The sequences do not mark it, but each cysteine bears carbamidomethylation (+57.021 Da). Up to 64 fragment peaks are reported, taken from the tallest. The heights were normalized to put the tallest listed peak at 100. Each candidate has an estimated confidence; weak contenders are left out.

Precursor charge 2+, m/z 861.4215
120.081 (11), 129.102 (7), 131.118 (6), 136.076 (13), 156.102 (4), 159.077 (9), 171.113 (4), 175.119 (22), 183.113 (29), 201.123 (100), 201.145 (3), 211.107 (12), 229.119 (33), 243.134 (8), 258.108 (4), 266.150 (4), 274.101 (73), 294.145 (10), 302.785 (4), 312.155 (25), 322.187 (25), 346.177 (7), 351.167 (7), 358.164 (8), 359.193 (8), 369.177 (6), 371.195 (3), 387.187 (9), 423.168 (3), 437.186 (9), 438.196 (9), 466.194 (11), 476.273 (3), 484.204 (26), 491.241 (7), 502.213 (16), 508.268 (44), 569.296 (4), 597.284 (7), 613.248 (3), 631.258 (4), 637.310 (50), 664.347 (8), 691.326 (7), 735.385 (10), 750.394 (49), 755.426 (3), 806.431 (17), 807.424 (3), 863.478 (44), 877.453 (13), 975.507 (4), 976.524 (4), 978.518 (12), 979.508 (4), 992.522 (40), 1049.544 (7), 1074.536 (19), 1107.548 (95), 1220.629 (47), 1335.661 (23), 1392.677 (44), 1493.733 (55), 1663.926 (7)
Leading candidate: EVTGDIDELLEWFR
Posterior probability: 0.99
Formula: C78H116N18O26
Precursor error: -1.4 ppm
Intensity explained: 77%
Source protein: Short stop, isoform H (shot, A1Z9J3)
Protein's organism: Drosophila melanogaster
What each peak is:
m/z 175.119: y1
m/z 322.187: y2
m/z 508.268: y3
m/z 637.310: y4
m/z 750.394: y5
m/z 863.478: y6
m/z 992.522: y7
m/z 1107.548: y8
m/z 1220.629: y9
m/z 1335.661: y10
m/z 1392.677: y11
m/z 1493.733: y12
m/z 229.119: b2
m/z 387.187: b4
m/z 502.213: b5
m/z 491.241: y3-NH3
m/z 211.107: b2-H2O
m/z 312.155: b3-H2O
m/z 369.177: b4-H2O
m/z 484.204: b5-H2O
m/z 597.284: b6-H2O
m/z 201.123: a2
m/z 359.193: a4
m/z 159.077: int TG
m/z 243.134: int EL
m/z 274.101: int TGD
m/z 358.164: int IDE
m/z 120.081: imm F

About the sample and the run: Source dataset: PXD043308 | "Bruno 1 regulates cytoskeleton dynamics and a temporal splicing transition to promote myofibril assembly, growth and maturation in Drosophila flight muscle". The biological material was derived from Drosophila melanogaster. Recorded for this sample: material: flight muscle. The protein sample was treated with trypsin for digestion. The spectra come from Q Exactive HF, and fragmentation was by HCD.